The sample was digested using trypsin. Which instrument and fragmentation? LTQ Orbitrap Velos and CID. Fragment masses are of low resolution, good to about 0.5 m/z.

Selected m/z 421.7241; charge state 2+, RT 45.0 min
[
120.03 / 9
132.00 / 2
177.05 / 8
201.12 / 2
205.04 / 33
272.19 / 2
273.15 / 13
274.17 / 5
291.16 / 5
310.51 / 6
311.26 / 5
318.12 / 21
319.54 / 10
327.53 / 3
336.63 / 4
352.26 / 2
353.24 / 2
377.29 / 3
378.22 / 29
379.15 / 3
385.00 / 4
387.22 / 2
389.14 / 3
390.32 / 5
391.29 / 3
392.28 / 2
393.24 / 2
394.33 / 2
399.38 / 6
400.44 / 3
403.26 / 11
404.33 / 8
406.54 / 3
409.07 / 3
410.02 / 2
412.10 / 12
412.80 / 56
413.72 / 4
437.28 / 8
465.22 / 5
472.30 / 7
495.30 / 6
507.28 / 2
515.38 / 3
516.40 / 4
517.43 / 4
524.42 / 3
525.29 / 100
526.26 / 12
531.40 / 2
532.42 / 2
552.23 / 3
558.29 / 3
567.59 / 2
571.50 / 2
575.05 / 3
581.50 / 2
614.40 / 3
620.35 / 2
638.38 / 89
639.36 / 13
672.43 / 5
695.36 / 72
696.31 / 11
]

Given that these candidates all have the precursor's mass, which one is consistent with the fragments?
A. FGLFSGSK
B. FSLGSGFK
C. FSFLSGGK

A: FGLFSGSK.

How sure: 99%
Assignments:
ion	m/z
y5	525.29
y6	638.38
y7	695.36
precursor-H2O++	412.80
b2	205.04
y4	378.22
b3	318.12
y6 isotope	639.36
y3-H2O	273.15
y5 isotope	526.26
y6++	319.54
a2	177.05
a4	437.28
b4	465.22
y3	291.16
b5	552.23
y4 isotope	379.15
y5-H2O	507.28
y6-H2O	620.35